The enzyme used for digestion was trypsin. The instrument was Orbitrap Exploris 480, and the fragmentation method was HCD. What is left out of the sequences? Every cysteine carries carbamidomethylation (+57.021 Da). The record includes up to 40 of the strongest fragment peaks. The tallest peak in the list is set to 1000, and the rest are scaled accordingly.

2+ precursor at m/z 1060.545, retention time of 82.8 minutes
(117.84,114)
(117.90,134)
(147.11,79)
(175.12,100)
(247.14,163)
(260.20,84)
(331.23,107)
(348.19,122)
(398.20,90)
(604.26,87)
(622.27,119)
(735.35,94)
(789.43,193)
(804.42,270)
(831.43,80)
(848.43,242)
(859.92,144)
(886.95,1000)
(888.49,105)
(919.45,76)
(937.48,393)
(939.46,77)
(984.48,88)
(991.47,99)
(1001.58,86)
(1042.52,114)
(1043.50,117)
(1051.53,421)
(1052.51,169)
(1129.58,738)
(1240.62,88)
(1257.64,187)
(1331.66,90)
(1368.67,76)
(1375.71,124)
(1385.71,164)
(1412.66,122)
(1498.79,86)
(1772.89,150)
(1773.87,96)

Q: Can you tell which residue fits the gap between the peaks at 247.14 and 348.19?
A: Gap of 101.05 observed, consistent with residue mass 101.05 for threonine (T).

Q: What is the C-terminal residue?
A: Lysine (K)

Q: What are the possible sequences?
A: VFTPGDKCDVLVAMNAAALK (99%)

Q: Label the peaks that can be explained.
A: [(147.11, "y1"), (247.14, "b2"), (260.20, "y2"), (331.23, "y3"), (348.19, "b3"), (398.20, "int(PGDK)"), (789.43, "y8"), (859.92, "b16^2"), (886.95, "y17^2"), (888.49, "y9"), (937.48, "y18^2"), (1001.58, "y10"), (1051.53, "prec-18^2"), (1331.66, "b12"), (1375.71, "y13"), (1772.89, "y17")]
Apparently also in the isolation window: ELTDYLQQPLDGLSDEKR (2+), giving y1 175.12, b5 622.27, b6 735.35, y7 804.42, y8 919.45, b8 991.47, y10 1129.58, y11 1257.64, y12 1385.71, y13 1498.79